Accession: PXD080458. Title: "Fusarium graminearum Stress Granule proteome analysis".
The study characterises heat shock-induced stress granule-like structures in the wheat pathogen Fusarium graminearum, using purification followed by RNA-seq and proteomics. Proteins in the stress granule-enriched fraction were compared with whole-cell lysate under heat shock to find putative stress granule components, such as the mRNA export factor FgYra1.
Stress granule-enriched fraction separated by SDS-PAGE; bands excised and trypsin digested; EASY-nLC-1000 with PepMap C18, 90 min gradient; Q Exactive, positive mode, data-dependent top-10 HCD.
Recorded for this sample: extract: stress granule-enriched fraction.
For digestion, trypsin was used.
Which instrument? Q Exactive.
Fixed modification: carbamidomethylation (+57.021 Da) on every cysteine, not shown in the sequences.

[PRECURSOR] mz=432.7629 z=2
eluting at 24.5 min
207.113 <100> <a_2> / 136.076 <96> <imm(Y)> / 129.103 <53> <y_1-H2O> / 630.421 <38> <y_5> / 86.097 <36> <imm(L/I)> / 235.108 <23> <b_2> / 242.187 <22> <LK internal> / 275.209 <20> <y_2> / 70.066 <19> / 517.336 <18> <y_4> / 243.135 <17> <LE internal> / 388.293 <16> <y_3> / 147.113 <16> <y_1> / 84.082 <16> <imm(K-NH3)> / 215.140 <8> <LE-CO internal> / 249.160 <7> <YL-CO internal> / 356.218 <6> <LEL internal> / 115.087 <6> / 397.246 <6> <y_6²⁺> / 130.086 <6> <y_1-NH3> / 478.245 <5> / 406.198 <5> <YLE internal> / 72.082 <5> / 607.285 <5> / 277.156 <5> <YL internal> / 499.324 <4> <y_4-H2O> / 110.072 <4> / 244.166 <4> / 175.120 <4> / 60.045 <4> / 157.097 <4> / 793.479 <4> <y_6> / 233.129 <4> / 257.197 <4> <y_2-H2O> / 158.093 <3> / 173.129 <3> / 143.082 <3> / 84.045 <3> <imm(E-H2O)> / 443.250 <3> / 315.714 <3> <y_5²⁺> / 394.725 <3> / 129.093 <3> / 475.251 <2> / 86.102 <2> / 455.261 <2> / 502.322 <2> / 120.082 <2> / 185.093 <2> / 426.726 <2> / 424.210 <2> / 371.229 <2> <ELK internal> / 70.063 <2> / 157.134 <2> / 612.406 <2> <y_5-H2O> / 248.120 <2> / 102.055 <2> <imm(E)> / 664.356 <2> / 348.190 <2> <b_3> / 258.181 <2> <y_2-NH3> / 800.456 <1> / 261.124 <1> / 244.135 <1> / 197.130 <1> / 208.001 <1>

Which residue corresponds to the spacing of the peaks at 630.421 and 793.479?
The two peaks differ by 163.058; this matches tyrosine (Y), residue mass 163.063.

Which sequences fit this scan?
AYLELKK
Posterior probability: 0.99

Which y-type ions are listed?
y1, y2, y3, y4, y5 and y6.

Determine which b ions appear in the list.
b2 and b3.